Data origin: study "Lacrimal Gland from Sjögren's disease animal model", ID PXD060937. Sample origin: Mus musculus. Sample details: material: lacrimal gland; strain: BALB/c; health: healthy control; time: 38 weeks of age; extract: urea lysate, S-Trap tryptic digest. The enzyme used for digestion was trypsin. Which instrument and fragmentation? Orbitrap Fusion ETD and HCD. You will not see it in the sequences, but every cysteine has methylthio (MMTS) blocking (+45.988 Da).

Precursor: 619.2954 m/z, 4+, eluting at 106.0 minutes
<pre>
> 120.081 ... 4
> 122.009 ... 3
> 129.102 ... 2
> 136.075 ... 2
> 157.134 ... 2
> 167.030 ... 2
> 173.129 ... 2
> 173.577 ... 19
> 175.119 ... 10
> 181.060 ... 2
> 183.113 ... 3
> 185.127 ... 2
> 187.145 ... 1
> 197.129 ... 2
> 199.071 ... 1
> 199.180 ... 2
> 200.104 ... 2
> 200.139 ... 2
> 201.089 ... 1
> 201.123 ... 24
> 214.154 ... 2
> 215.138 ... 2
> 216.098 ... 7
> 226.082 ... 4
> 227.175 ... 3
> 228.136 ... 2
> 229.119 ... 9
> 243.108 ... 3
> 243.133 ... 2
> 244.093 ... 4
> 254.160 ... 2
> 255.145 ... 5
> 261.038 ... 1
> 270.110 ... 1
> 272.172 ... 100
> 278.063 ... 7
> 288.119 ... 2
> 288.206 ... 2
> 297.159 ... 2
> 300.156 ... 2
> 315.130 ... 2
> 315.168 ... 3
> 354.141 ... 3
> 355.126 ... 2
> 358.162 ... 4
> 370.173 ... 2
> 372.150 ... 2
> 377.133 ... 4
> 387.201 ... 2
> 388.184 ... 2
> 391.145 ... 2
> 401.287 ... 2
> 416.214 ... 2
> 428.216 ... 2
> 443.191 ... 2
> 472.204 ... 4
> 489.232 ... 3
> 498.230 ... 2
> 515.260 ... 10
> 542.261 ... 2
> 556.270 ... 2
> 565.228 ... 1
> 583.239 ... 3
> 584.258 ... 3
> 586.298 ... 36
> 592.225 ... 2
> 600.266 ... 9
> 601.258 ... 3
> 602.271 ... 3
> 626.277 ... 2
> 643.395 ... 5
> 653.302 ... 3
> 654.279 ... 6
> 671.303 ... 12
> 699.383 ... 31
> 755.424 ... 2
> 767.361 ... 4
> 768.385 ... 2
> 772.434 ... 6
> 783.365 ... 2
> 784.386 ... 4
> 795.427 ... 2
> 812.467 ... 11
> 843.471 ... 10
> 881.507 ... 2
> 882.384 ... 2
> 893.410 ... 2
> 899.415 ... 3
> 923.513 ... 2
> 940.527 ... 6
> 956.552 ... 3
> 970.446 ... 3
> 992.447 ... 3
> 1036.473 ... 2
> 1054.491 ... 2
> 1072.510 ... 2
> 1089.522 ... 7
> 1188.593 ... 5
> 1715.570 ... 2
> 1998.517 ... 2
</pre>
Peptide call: DLENQALDATSQVCQILAQDPR [99%]
Mods: only the fixed ones; Molecular formula: C101H168N30O38S2; Cleavages seen: 18 of 21; Precursor neutral mass: 2473.152 Da
Fragment assignments:
int. AL-CO: 157.134
y1: 175.119
int. AL: 185.127
int. IL-CO: 199.180
int. QA: 200.104
int. QV-CO: 200.139
a2: 201.123
int. SQ: 216.098
int. EN-H2O: 226.082
int. IL: 227.175
int. QV: 228.136
b2: 229.119
int. NQ: 243.108
int. LE: 243.133
int. EN: 244.093
y2-NH3: 255.145
int. DAT-H2O: 270.110
y2: 272.172
int. CQ: 278.063
int. DAT: 288.119
int. SQV-H2O: 297.159
int. ALD: 300.156
int. AQD: 315.130
int. SQV: 315.168
int. ENQ-H2O: 354.141
b3: 358.162
y3-NH3: 370.173
int. ENQ: 372.150
int. QVC: 377.133
y3: 387.201
int. ATSQ: 388.184
int. TSQV: 416.214
int. QALD: 428.216
int. ENQA: 443.191
b4: 472.204
y4-NH3: 498.230
y4: 515.260
b5-NH3: 583.239
y5: 586.298
b5: 600.266
b6-NH3: 654.279
b6: 671.303
y6: 699.383
b7-NH3: 767.361
b7: 784.386
y7: 812.467
b8-NH3: 882.384
b8: 899.415
y8: 940.527
b9: 970.446
y9: 1089.522
y10: 1188.593